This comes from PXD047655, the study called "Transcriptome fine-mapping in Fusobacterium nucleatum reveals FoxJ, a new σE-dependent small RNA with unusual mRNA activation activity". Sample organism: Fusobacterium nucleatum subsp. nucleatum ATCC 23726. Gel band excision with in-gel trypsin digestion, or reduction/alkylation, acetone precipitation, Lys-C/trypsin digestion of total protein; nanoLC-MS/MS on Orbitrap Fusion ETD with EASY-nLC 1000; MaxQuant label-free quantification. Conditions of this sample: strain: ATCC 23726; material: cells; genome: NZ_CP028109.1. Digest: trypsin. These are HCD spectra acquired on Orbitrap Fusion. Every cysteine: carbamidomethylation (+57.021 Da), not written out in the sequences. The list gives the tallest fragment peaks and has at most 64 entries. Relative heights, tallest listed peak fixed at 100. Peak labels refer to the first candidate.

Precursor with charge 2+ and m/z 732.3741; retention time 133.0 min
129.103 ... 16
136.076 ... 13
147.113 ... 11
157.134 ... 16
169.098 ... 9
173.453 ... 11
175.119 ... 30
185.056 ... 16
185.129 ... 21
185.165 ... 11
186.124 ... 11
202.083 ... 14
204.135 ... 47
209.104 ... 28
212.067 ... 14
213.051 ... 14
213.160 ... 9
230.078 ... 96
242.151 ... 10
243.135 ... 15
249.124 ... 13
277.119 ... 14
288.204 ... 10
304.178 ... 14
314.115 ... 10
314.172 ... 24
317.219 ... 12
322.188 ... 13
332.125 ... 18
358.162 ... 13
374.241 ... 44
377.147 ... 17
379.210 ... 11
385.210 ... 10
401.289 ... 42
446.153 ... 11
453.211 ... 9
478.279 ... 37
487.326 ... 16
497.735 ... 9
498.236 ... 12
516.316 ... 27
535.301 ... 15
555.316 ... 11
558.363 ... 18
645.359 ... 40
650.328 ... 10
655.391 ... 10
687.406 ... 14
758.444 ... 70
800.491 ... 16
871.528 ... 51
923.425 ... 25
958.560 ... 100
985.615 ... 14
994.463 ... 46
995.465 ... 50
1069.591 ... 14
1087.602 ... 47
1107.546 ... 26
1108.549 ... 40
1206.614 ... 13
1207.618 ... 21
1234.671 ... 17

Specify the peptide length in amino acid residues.
Its length is 12 residues.

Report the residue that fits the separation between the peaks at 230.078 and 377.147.
Difference 147.069, in line with phenylalanine (F) (residue mass 147.068).

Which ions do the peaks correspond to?
175.12 -> y1, 288.20 -> y2, 401.29 -> y3, 516.32 -> y4, 645.36 -> y5, 758.44 -> y6, 871.53 -> y7, 958.56 -> y8, 1087.60 -> y9, 1234.67 -> y10, 230.08 -> b2, 377.15 -> b3, 1069.59 -> y9-H2O, 535.30 -> y9-H2O++, 212.07 -> b2-H2O, 213.05 -> b2-NH3, 202.08 -> a2, 243.14 -> internal-LE, 249.12 -> internal-FE-CO, 277.12 -> internal-FE, 358.16 -> internal-LED

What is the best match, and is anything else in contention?
DNFESLLEDILR
Posterior probability: 99%
Close rivals: none

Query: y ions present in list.
y1, y2, y3, y4, y5, y6, y7, y8, y9 and y10.

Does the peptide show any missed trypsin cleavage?
No missed sites.

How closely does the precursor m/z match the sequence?
theoretical_mz=732.3725; error=+2.2 ppm.

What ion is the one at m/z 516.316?
mz=516.316; ion=y4; description=the last 4 residues (DILR), charge 1+